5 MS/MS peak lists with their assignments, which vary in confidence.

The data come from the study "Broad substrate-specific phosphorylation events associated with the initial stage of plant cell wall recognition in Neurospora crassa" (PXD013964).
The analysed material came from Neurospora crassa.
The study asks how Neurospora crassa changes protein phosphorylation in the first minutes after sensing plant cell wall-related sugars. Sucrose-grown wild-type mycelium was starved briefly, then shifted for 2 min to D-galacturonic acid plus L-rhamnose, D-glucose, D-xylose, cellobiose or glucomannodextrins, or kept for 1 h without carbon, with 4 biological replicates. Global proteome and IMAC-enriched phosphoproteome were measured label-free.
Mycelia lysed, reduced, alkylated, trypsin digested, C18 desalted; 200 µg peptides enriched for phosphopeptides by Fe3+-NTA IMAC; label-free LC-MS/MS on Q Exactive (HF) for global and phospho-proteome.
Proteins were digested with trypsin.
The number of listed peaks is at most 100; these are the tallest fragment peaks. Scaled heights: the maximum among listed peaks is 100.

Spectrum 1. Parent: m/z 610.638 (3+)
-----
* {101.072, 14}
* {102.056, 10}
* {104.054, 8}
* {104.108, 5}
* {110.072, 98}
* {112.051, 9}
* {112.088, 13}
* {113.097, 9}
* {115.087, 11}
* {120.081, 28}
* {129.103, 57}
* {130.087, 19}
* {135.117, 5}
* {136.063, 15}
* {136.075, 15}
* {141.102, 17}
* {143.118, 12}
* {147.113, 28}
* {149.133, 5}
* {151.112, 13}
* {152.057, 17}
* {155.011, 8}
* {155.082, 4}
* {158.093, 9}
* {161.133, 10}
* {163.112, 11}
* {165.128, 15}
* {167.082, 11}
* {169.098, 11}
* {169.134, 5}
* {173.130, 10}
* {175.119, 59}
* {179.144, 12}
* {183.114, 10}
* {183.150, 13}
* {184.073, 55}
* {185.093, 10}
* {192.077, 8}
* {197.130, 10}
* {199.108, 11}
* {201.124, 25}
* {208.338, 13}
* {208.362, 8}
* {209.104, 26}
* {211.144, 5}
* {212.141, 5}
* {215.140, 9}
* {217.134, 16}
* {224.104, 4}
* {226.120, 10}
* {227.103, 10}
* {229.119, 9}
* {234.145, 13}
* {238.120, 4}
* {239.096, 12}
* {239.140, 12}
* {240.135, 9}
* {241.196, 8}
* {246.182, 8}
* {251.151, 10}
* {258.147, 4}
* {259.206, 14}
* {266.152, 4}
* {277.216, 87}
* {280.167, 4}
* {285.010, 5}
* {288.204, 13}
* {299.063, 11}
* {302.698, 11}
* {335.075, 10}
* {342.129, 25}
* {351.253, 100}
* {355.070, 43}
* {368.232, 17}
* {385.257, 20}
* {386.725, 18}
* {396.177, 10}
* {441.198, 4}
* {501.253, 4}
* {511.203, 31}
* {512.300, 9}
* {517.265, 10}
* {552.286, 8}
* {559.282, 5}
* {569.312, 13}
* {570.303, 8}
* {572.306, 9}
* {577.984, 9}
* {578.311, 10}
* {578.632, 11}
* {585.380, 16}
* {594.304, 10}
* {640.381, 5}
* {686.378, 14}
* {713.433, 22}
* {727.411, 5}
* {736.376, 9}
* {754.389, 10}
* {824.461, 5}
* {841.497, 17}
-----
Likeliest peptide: RASVSSPS(ph)HQQSIPLR [unlikely, 35%]; or RASVSS(ph)PSHQQSIPLR [unlikely, 35%]; or RAS(ph)VSSPSHQQSIPLR [unlikely, 15%]; or RASVS(ph)SPSHQQSIPLR [unlikely, 15%]
Localization is not certain.
Fragment assignments under the best match: 101.072 [Imm-Q] | 110.072 [Imm-H] | 112.088 [Imm-R-NH3] | 158.093 [b3++] | 175.119 [y1+] | 288.204 [y2+] | 368.232 [y3-NH3+] | 385.257 [y3+] | 570.303 [b6-H2O+] | 577.984 [precursor-H3PO4+++] | 585.380 [y5+] | 713.433 [y6+] | 754.389 [b8-H3PO4+] | 824.461 [y7-NH3+] | 841.497 [y7+]

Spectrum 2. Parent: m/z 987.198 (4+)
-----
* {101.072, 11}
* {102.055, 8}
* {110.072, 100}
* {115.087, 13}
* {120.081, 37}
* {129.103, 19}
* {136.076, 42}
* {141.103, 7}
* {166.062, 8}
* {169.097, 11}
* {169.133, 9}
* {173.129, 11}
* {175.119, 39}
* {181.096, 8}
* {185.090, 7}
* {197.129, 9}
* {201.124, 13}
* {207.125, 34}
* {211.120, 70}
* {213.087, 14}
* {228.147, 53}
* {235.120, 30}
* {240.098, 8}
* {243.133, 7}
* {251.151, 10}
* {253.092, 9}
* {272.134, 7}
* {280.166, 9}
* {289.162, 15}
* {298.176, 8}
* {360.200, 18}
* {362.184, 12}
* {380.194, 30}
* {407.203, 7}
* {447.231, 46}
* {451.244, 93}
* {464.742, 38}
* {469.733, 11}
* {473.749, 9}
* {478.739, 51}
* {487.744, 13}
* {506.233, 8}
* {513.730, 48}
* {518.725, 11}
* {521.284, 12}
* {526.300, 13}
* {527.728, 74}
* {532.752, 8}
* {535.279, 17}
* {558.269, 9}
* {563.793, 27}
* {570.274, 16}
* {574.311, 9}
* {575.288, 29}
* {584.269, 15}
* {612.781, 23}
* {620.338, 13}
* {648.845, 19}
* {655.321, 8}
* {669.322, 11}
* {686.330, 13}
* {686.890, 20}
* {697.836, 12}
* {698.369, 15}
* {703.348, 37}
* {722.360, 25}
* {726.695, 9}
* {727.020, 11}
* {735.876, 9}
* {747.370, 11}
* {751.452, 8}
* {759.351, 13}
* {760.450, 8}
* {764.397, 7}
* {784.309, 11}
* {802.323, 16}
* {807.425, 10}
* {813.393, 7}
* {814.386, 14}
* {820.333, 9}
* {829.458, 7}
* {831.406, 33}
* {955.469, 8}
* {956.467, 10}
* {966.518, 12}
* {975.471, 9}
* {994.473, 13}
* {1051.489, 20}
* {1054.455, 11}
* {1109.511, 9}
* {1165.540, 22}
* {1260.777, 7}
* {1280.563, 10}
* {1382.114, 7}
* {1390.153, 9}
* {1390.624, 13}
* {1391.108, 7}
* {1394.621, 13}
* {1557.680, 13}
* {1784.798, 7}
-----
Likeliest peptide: ARPGS(ph)PSSPHIGLGVMSPTHDGGIYNDNGYQQQSANR [probable, 90%]
Fragment assignments: 101.072 [Imm-Q] | 110.072 [Imm-H] | 136.076 [Imm-Y] | 175.119 [y1+] | 207.125 [internal PH-CO] | 211.120 [b2-NH3+] | 228.147 [b2+] | 235.120 [internal PH] | 251.151 [internal HI] | 253.092 [internal HD] | 272.134 [y2-NH3+] | 289.162 [y2+] | 360.200 [y3+] | 407.203 [y7-H2O++] | 447.231 [y4+] | 451.244 [b5-H3PO4+] | 478.739 [b10-H3PO4++] | 506.233 [internal PSSPH] | 518.725 [b10-H2O++] | 527.728 [b10++] | 535.279 [b11-H3PO4++] | 558.269 [y5-NH3+] | 563.793 [b12-H3PO4++] | 575.288 [y5+] | 584.269 [b11++] | 612.781 [b12++] | 620.338 [b13-H3PO4++] | 648.845 [b14-H3PO4++] | 669.322 [b13++] | 686.330 [y6-NH3+] | 697.836 [b14++] | 698.369 [b15-H3PO4++] | 703.348 [y6+] | 722.360 [b8-H3PO4+] | 747.370 [b15++] | 759.351 [b23+++] | 802.323 [b8-H2O+] | 807.425 [b17-H3PO4++] | 813.393 [y7-H2O+] | 814.386 [y7-NH3+] | 820.333 [b8+] | 831.406 [y7+] | 955.469 [b19++] | 956.467 [b10-H3PO4+] | 994.473 [y8+] | 1051.489 [y9+] | 1054.455 [b10+] | 1165.540 [y10+] | 1280.563 [y11+] | 1382.114 [b27-H2O++] | 1390.153 [y26++] | 1391.108 [b27++] | 1394.621 [y12+] | 1557.680 [y13+] | 1784.798 [y16+]

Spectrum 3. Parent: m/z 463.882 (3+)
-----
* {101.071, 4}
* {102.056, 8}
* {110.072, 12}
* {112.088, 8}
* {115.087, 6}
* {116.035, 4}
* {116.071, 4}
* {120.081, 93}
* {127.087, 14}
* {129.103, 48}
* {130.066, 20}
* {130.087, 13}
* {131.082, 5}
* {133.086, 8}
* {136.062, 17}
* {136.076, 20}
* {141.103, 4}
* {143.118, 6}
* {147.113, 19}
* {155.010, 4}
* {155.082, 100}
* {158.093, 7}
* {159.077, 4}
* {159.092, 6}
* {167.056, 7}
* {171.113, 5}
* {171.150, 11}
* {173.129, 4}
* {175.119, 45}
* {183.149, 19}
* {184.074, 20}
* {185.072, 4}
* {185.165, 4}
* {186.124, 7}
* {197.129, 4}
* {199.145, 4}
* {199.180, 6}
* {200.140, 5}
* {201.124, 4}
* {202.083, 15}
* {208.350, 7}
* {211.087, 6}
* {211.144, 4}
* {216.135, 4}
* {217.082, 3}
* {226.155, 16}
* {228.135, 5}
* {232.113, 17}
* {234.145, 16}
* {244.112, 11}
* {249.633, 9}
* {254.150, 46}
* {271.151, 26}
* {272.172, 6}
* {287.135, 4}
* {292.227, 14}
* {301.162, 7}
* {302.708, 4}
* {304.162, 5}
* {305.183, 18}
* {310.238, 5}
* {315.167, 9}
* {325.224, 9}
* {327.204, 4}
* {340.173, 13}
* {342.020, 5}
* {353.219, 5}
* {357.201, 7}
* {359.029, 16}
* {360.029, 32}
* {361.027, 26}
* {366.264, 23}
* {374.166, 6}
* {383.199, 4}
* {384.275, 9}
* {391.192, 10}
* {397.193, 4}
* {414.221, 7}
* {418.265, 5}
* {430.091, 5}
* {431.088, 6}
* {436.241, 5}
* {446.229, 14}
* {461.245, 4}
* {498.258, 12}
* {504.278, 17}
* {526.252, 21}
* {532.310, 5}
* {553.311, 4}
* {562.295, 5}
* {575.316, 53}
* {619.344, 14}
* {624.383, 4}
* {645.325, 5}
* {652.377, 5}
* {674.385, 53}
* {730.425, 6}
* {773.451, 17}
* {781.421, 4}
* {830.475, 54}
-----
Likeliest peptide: RNS(ph)WFSNIASK [confident, 98%]
Fragment assignments: 112.088 [Imm-R-NH3] | 120.081 [Imm-F] | 129.103 [y1-H2O+] | 130.087 [y1-NH3+] | 147.113 [y1+] | 159.092 [Imm-W] | 201.124 [y4-NH3++] | 216.135 [y2-H2O+] | 234.145 [y2+] | 271.151 [b2+] | 305.183 [y3+] | 340.173 [b3-H3PO4+] | 418.265 [y4+] | 526.252 [b4-H3PO4+] | 532.310 [y5+] | 619.344 [y6+]

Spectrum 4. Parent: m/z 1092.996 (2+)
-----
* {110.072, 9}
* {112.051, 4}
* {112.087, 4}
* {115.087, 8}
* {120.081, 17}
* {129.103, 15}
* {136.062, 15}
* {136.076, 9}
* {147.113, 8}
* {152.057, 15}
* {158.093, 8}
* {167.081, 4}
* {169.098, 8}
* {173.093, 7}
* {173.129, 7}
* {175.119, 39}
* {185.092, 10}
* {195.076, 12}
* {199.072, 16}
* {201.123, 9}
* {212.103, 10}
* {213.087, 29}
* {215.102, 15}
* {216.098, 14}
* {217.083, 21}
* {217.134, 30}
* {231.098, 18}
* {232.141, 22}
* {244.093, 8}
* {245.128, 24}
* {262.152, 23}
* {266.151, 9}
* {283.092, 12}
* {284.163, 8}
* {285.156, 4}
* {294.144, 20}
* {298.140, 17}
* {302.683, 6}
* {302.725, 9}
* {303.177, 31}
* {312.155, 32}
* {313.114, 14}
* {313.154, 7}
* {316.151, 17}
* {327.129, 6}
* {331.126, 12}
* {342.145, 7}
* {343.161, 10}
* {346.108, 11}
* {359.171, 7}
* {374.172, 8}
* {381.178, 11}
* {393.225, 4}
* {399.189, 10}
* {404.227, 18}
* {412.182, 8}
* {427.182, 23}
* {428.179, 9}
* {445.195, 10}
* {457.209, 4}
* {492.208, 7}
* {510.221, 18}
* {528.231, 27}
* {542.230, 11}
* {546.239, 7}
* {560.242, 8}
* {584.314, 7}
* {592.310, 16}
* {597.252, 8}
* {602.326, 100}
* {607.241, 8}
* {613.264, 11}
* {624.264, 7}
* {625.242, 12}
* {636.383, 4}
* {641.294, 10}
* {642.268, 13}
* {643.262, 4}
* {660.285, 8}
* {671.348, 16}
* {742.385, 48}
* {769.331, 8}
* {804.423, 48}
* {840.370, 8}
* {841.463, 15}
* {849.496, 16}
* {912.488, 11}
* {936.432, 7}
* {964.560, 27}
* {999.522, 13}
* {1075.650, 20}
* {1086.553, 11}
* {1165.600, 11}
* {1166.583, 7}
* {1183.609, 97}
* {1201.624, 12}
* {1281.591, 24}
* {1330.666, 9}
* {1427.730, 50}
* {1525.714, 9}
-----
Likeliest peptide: ETVDTNPFPSSAVAS(ph)PTTAGR [confident, 99%]
Fragment assignments: 112.087 [Imm-R-NH3] | 120.081 [Imm-F] | 158.093 [y1-NH3+] | 167.081 [internal PS-H2O] | 173.093 [internal TA] | 173.129 [internal TV-CO] | 175.119 [y1+] | 185.092 [internal PS] | 199.072 [internal DT-H2O] | 201.123 [internal TV] | 212.103 [internal NP] | 213.087 [b2-H2O+] | 215.102 [internal VD] | 216.098 [internal TN] | 217.083 [internal DT] | 217.134 [internal PF-CO] | 231.098 [b2+] | 232.141 [y2+] | 245.128 [internal PF] | 298.140 [internal TVD-H2O] | 303.177 [y3+] | 312.155 [b3-H2O+] | 313.114 [internal DTN-H2O] | 313.154 [internal TNP] | 316.151 [internal TVD] | 331.126 [internal DTN] | 343.161 [internal PSSA] | 359.171 [internal NPF] | 404.227 [y4+] | 427.182 [b4-H2O+] | 428.179 [internal DTNP] | 445.195 [b4+] | 528.231 [b5-H2O+] | 546.239 [b5+] | 584.314 [y6-H2O+] | 592.310 [y13-H3PO4++] | 602.326 [y6+] | 641.294 [y13++] | 642.268 [b6-H2O+] | 643.262 [b6-NH3+] | 660.285 [b6+] | 671.348 [y7-H3PO4+] | 742.385 [y8-H3PO4+] | 769.331 [y7+] | 840.370 [y8+] | 841.463 [y9-H3PO4+] | 912.488 [y10-H3PO4+] | 999.522 [y11-H3PO4+] | 1086.553 [y12-H3PO4+] | 1183.609 [y13-H3PO4+] | 1281.591 [y13+] | 1330.666 [y14-H3PO4+] | 1427.730 [y15-H3PO4+] | 1525.714 [y15+]

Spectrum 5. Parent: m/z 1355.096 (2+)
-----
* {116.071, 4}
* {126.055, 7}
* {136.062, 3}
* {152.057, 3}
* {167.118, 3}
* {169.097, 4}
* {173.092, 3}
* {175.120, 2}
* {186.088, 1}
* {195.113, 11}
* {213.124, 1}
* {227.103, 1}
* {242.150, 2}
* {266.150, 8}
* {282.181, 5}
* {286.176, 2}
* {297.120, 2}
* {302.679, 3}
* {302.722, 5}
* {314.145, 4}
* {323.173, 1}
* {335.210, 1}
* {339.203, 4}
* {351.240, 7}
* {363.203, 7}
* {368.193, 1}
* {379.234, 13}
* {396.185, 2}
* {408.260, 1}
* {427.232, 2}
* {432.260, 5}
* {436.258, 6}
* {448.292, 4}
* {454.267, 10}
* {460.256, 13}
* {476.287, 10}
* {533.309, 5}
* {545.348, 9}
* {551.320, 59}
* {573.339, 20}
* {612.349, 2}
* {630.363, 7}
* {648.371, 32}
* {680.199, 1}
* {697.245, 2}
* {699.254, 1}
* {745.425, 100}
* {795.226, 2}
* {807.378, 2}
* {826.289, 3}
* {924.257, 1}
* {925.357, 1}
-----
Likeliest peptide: IQGQVAEES(ph)PEDSGNDEVPPPPALGP [possible, 55%]; or IQGQVAEESPEDS(ph)GNDEVPPPPALGP [unlikely, 35%]
Localization is not certain.
Fragment assignments under the best match: 116.071 [y1+] | 167.118 [internal PP-CO] | 169.097 [internal PA] | 173.092 [y2+] | 186.088 [internal QG] | 195.113 [internal PP] | 227.103 [internal PE] | 242.150 [b2+] | 266.150 [internal PPA] | 282.181 [internal PAL] | 286.176 [y3+] | 314.145 [internal QGQ] | 339.203 [y4-H2O+] | 363.203 [internal PPPA] | 379.234 [internal PPAL] | 427.232 [b4+] | 436.258 [internal PPALG] | 454.267 [y5+] | 460.256 [internal PPPPA] | 476.287 [internal PPPAL] | 533.309 [internal PPPALG] | 551.320 [y6+] | 573.339 [internal PPPPAL] | 648.371 [y7+] | 745.425 [y8+]